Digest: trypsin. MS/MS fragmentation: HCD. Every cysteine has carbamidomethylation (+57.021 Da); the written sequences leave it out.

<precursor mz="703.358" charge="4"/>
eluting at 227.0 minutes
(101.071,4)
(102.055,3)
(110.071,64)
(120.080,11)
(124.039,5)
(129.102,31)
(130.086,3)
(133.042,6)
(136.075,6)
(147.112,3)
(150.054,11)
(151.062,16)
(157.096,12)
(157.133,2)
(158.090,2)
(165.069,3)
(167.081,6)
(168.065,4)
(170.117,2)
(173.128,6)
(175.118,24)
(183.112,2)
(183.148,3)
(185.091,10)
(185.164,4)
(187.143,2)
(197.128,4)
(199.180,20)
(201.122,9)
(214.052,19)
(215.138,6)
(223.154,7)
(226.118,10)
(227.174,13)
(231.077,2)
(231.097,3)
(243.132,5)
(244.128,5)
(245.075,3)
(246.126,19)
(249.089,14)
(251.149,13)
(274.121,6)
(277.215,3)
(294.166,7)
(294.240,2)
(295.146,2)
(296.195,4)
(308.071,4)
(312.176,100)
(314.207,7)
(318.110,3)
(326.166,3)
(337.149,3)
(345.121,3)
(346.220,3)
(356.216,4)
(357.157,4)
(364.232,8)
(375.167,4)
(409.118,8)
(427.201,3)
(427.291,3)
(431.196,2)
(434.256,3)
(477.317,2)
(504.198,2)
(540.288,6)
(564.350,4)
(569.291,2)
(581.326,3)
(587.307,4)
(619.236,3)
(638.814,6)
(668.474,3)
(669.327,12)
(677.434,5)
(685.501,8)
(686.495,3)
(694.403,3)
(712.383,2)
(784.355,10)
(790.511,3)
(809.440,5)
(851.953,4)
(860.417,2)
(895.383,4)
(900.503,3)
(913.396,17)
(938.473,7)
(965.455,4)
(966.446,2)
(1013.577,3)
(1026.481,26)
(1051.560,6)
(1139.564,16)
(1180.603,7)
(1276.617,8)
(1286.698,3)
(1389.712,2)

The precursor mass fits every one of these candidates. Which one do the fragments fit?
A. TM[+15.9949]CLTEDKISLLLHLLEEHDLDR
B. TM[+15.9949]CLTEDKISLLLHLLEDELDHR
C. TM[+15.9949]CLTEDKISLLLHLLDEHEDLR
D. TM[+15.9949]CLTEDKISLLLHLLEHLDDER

Candidate B.

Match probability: 0.99
Labelled peaks:
immonium E: 102.055
immonium H: 110.071
immonium C(cam): 133.042
y1-NH3: 158.090
internal-IS-CO: 173.128
y1: 175.118
internal-IS-H2O: 183.112
b2-CH4SO: 185.091
internal-LT-CO: 187.143
internal-LT-H2O: 197.128
internal-LL-CO: 199.180
internal-IS: 201.122
internal-LT: 215.138
internal-LH-CO: 223.154
internal-LL: 227.174
b2-H2O: 231.077
internal-TE: 231.097
internal-LE: 243.132
internal-DK: 244.128
internal-ED: 245.075
internal-CL-CO: 246.126
b2: 249.089
internal-LH: 251.149
internal-CL: 274.121
y2-H2O: 294.166
y2-NH3: 295.146
internal-ISL-H2O: 296.195
internal-M[+15.9949]C: 308.071
y2: 312.176
internal-ISL: 314.207
y5-H2O^2: 326.166
b3-CH4SO: 345.121
internal-LLE: 356.216
internal-CLT-H2O: 357.157
internal-LLH: 364.232
internal-CLT: 375.167
b3: 409.118
y3: 427.201
internal-ISLL: 427.291
internal-LLLH: 477.317
y4: 540.288
y10^2: 638.814
y5: 669.327
y6: 784.355
y14^2: 851.953
y7-H2O: 895.383
y7: 913.396
y8: 1026.481
y9: 1139.564
y10: 1276.617
y11: 1389.712